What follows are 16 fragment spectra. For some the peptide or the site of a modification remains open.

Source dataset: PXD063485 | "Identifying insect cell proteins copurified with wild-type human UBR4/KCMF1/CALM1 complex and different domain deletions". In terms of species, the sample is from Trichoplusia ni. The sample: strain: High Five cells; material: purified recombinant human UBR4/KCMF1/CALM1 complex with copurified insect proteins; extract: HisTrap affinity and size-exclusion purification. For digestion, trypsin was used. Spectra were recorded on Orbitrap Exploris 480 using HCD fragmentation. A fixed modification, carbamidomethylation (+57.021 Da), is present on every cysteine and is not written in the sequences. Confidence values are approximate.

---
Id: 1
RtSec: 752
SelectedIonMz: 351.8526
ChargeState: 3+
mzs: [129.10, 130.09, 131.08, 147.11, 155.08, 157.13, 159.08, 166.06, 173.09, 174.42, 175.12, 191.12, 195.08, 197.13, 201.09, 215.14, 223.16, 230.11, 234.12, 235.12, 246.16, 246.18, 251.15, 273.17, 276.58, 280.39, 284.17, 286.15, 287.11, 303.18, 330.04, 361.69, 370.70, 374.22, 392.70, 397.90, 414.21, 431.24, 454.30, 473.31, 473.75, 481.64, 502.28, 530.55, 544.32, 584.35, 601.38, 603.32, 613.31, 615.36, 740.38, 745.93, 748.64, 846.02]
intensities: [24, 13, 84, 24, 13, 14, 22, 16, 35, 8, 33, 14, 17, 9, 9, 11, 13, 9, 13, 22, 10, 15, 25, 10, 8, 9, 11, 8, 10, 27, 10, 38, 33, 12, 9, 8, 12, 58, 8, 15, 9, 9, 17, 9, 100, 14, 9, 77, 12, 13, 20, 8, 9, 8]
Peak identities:
ion	m/z
y1	175.12
y2	246.16
y3	374.22
y4	502.28
y5	603.32
y6	740.38
y6^2+	370.70
b2	201.09
y6-H2O^2+	361.69
a2	173.09
ID: AELHTQQAR, probability 99%
Mods: none; Bonds covered: 7 of 8; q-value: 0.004; Residues whose order the peaks leave open: A1-E2

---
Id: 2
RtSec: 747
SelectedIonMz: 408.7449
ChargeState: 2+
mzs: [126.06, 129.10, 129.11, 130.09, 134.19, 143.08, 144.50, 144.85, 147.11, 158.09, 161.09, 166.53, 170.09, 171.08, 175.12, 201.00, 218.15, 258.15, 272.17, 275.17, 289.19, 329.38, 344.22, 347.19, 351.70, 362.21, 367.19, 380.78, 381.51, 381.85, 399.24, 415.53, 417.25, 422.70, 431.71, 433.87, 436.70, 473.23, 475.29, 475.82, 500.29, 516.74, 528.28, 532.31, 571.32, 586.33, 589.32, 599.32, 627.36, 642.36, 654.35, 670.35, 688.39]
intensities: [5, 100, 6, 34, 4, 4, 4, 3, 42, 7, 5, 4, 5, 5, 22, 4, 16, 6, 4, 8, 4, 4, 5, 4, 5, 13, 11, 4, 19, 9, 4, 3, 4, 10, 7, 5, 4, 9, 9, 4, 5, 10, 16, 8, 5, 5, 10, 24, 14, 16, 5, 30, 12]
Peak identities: none
ID: no peptide assigned

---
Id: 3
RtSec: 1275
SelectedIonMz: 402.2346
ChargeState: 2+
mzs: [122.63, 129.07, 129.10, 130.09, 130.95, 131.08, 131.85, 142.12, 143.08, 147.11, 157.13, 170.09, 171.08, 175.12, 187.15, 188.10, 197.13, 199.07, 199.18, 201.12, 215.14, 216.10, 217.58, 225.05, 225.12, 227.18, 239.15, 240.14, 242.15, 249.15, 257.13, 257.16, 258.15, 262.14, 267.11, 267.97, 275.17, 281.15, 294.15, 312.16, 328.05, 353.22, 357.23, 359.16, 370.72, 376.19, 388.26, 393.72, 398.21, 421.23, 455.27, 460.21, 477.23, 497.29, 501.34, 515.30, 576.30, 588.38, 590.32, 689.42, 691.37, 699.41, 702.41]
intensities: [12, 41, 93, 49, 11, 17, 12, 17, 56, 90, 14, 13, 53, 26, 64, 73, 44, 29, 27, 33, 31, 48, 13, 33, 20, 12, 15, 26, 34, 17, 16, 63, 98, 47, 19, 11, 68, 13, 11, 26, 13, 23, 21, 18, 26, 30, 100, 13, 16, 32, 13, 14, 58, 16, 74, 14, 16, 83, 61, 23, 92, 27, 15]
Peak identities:
ion	m/z
y1	147.11
y2	275.17
y3	388.26
y4	501.34
y5	588.38
y6	689.42
b2	216.10
y1-H2O	129.10
y1-NH3	130.09
y2-H2O	257.16
y2-NH3	258.15
b2-NH3	199.07
b4-H2O	398.21
a2	188.10
precursor-NH3^2+	393.72
ID: NTSLIQK, probability 95%
Mods: none; Bonds covered: 6 of 6; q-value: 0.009; Residues whose order the peaks leave open: none

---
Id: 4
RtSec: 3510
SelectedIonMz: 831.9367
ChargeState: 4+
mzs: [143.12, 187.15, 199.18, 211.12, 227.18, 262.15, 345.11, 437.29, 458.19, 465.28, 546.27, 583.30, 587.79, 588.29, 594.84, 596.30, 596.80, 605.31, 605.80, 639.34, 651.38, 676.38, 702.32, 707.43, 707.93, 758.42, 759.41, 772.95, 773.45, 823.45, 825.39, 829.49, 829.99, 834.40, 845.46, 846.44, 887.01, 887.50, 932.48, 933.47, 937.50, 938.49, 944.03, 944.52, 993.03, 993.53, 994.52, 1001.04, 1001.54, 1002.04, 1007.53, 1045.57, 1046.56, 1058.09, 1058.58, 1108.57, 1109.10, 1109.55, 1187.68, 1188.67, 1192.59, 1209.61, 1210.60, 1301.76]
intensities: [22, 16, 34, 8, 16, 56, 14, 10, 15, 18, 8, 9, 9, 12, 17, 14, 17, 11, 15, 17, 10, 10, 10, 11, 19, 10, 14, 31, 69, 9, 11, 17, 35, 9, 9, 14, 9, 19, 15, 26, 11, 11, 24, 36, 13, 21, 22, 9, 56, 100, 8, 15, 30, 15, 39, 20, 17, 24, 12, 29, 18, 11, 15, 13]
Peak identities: none
ID: unidentified

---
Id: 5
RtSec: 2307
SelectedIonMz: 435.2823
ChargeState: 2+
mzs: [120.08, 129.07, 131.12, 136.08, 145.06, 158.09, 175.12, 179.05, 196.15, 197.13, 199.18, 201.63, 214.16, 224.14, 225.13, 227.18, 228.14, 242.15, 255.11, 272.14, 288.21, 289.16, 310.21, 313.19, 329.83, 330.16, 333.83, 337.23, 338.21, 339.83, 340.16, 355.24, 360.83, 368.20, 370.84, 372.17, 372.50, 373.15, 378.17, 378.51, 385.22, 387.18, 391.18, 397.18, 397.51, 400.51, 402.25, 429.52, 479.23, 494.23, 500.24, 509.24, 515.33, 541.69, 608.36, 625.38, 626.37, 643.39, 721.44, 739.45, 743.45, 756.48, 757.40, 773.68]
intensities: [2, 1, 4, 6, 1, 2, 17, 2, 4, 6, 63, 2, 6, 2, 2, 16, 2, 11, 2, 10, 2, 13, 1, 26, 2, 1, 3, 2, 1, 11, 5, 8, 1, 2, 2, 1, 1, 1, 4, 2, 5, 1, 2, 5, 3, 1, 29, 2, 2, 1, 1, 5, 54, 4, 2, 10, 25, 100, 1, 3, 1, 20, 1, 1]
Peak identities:
ion	m/z
y1	175.12
y2	289.16
y3	402.25
y4	515.33
y5	643.39
y6	756.48
b2	227.18
b3	355.24
y1-NH3	158.09
y2-NH3	272.14
y3-NH3	385.22
y5-NH3	626.37
y6-NH3	739.45
b3-H2O	337.23
b3-NH3	338.21
a2	199.18
int(LQ-CO)	214.16
int(LN)	228.14
int(LQ)	242.15
ID: LLQLLNR, probability 75%; alternatively LLQIINR, probability 20%

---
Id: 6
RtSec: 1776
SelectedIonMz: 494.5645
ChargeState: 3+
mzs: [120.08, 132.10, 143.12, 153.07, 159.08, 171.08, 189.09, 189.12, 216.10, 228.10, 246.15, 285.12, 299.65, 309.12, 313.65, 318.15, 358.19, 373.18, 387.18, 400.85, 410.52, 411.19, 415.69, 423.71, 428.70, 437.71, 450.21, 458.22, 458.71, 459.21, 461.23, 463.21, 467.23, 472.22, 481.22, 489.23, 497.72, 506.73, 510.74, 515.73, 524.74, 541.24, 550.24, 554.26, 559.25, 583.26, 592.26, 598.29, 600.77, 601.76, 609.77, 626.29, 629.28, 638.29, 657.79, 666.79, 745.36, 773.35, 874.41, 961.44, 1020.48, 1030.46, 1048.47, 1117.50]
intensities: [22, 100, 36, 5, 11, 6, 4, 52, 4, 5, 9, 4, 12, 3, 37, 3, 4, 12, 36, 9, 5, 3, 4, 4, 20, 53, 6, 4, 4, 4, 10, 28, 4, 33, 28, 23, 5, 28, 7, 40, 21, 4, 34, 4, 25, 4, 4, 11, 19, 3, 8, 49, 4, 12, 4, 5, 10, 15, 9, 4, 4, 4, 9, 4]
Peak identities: none
ID: unassigned

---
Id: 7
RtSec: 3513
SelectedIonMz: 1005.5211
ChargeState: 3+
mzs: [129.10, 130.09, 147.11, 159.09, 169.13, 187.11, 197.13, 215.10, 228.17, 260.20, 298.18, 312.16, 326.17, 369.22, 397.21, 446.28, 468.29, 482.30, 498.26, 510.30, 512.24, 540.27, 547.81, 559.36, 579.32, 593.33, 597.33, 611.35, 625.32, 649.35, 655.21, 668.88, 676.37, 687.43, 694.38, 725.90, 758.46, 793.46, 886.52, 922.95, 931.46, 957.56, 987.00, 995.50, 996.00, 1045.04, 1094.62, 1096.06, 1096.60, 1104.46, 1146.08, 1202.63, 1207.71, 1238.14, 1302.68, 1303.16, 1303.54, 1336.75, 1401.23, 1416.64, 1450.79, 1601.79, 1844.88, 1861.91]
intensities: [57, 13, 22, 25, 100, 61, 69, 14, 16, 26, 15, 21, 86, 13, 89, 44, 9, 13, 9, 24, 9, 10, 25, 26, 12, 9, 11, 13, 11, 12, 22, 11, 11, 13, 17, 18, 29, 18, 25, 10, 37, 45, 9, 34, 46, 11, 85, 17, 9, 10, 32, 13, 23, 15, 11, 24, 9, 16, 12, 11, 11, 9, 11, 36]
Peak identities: none
ID: not identified

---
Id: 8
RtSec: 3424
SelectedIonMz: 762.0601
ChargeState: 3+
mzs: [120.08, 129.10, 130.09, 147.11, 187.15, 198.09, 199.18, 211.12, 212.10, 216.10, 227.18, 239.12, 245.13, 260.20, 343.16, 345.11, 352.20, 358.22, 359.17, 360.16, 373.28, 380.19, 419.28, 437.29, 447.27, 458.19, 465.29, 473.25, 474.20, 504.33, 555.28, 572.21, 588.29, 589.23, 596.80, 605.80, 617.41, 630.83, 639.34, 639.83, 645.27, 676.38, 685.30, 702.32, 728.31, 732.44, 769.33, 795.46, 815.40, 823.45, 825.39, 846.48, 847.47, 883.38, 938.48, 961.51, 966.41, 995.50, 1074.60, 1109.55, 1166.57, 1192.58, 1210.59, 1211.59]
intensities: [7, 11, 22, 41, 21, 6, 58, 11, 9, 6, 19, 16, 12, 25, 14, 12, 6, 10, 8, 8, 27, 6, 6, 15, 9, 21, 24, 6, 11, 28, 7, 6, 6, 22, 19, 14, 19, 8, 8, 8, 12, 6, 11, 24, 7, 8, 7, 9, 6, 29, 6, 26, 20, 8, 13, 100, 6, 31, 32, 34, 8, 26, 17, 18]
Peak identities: none
ID: unassigned

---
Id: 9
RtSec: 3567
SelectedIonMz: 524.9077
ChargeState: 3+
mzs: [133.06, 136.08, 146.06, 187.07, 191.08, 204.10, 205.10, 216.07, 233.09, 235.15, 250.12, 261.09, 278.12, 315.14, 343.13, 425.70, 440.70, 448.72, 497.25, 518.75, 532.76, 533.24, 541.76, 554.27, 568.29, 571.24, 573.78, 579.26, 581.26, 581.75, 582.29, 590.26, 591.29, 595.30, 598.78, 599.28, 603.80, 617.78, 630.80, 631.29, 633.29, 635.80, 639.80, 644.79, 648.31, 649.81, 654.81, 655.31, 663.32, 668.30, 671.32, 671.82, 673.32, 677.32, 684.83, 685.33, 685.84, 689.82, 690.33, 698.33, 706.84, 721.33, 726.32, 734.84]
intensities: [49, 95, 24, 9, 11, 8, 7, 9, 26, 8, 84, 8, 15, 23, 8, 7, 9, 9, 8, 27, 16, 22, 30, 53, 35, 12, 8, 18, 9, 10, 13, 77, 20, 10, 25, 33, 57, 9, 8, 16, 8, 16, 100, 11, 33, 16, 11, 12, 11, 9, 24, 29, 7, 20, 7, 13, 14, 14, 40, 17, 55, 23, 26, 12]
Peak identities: none
ID: none found

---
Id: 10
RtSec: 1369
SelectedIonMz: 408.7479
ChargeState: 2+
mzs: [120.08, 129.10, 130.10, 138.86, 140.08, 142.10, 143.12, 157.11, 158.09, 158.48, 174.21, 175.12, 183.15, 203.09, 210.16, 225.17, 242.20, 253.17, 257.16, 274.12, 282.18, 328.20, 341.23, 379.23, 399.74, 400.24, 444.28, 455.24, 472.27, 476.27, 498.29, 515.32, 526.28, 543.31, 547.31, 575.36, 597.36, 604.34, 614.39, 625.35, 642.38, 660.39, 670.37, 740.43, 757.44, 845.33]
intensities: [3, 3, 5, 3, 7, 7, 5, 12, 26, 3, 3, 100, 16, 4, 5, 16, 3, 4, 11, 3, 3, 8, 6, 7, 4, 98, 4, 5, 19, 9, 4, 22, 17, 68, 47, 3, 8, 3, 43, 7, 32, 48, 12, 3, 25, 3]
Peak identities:
ion	m/z
y1	175.12
y4	476.27
y5	547.31
y6	660.39
b3	341.23
b4	472.27
b5	543.31
b6	642.38
y1-H2O	157.11
y1-NH3	158.09
y2-NH3	257.16
y3-NH3	328.20
b2-NH3	253.17
b4-NH3	455.24
b5-NH3	526.28
b6-NH3	625.35
a2	242.20
a4	444.28
a5	515.32
a6	614.39
precursor-H2O^2+	399.74
precursor-NH3^2+	400.24
int(AM)	203.09
int(AMA)	274.12
ID: RLAMAVR, probability 95%
Mods: none; Bonds covered: 6 of 6; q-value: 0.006; Residues whose order the peaks leave open: none

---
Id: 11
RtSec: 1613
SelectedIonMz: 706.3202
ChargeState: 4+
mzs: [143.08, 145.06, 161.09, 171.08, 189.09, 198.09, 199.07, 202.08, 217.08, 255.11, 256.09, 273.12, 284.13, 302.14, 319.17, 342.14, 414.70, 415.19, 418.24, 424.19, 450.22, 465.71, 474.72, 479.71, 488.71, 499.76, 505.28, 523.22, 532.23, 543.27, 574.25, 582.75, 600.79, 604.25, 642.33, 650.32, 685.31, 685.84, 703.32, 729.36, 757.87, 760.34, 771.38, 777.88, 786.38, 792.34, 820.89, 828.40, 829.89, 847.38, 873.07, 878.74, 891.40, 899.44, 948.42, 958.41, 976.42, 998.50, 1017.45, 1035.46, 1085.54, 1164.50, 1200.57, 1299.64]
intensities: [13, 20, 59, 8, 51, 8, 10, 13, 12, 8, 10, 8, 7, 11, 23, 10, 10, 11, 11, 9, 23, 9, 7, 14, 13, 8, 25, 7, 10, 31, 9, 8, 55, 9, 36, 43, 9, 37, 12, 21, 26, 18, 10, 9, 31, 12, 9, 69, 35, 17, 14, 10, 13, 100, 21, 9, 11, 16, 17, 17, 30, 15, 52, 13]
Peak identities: none
ID: unassigned

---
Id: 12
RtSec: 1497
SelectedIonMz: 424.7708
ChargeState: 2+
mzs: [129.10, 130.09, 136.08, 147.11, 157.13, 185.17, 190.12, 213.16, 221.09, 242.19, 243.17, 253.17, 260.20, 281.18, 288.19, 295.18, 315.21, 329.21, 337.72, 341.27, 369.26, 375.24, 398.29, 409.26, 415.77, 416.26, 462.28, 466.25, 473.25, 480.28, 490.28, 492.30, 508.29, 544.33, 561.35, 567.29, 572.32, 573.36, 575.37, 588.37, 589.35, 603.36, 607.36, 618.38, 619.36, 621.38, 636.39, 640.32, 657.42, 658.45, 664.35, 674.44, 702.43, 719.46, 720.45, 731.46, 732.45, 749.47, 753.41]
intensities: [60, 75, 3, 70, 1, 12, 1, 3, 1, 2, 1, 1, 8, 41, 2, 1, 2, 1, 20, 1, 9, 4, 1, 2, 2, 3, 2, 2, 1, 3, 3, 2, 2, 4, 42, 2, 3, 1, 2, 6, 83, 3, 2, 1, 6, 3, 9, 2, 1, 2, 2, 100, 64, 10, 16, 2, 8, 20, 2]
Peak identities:
ion	m/z
y1	147.11
y2	260.20
y4	480.28
y5	636.39
y6	749.47
y6^2+	375.24
b2	213.16
b3	369.26
b5	589.35
b5^2+	295.18
b6	702.43
y1-H2O	129.10
y1-NH3	130.09
y2-H2O	242.19
y2-NH3	243.17
y5-NH3	619.36
y6-NH3	732.45
b4-NH3	409.26
b5-NH3	572.32
a2	185.17
a3	341.27
a5	561.35
a6	674.44
precursor-H2O^2+	415.77
precursor-NH3^2+	416.26
int(GY)	221.09
int(LRGY)	490.28
imm(Y)	136.08
ID: VLRGYLK, probability 75%; alternatively something else, probability 25%

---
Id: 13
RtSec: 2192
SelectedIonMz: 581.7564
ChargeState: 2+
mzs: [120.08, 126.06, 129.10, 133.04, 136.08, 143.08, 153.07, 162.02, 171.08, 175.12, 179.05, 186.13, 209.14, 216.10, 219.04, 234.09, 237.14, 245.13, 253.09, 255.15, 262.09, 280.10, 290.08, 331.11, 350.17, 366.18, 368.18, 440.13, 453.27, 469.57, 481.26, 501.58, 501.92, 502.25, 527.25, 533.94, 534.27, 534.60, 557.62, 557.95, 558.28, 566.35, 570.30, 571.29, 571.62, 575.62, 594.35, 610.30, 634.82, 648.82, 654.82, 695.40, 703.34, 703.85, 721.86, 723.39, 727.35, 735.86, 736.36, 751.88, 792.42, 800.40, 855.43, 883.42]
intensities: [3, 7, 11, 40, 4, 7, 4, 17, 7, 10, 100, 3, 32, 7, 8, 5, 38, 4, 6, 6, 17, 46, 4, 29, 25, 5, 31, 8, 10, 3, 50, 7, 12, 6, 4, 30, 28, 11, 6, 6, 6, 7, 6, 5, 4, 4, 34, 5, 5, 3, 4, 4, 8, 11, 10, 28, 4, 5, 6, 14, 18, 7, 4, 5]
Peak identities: none
ID: unknown

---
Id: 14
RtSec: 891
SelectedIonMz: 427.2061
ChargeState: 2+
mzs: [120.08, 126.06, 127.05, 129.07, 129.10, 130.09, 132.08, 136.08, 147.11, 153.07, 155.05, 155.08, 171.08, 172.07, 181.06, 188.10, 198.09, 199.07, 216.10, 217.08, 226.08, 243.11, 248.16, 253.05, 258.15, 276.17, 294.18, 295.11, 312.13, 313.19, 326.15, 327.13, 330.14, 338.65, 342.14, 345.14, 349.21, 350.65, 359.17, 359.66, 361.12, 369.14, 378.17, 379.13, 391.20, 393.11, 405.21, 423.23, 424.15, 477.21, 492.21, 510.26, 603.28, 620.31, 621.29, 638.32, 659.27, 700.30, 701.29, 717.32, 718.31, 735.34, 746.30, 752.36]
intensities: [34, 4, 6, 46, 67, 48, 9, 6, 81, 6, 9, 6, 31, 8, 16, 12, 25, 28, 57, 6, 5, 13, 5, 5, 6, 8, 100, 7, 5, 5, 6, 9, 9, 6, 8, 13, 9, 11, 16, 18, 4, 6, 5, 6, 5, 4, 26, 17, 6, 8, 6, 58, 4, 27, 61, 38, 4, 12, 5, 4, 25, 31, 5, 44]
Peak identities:
ion	m/z
y1	147.11
y2	294.18
y3	423.23
y4	510.26
y5	638.32
y6	752.36
b2	216.10
y1-H2O	129.10
y1-NH3	130.09
y2-H2O	276.17
y3-H2O	405.21
y5-H2O	620.31
y5-NH3	621.29
y6-NH3	735.34
b2-H2O	198.09
b2-NH3	199.07
b3-H2O	326.15
b3-NH3	327.13
a2	188.10
int(SE)	217.08
int(NQ)	243.11
int(NQS-H2O)	312.13
int(NQS)	330.14
int(QSE)	345.14
int(QSEF)	492.21
imm(F)	120.08
ID: TNQSEFK, probability 99%
Mods: none; Bonds covered: 6 of 6; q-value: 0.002; Residues whose order the peaks leave open: none

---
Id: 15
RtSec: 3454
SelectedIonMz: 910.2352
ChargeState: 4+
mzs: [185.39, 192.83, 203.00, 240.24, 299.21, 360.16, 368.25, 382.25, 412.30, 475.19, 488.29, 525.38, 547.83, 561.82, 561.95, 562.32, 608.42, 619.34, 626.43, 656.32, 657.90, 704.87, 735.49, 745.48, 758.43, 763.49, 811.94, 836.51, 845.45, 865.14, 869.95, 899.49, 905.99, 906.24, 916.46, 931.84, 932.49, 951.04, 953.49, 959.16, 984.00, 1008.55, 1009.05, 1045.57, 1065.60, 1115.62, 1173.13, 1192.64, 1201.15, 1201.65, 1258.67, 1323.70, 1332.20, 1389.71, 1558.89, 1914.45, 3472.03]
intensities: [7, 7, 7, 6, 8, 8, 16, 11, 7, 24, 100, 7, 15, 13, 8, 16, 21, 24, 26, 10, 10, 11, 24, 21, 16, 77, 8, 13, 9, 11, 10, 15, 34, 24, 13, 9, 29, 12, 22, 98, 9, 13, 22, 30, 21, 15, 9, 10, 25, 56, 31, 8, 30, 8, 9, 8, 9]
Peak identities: none
ID: no peptide assigned

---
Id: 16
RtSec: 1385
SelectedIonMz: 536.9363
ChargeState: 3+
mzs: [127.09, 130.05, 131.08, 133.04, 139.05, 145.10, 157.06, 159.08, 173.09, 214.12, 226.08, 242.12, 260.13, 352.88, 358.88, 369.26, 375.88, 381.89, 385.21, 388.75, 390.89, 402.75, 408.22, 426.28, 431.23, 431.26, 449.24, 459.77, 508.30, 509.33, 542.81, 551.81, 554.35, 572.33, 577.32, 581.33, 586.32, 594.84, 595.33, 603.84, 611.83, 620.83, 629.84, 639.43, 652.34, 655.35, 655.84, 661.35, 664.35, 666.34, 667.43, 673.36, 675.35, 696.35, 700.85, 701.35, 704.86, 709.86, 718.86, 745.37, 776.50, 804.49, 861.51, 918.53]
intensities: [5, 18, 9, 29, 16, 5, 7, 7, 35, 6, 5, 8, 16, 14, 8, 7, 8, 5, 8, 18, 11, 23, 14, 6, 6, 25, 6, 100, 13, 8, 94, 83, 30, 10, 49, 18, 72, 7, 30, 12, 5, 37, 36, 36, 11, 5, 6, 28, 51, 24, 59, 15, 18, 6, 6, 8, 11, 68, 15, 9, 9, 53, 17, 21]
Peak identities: none
ID: no confident match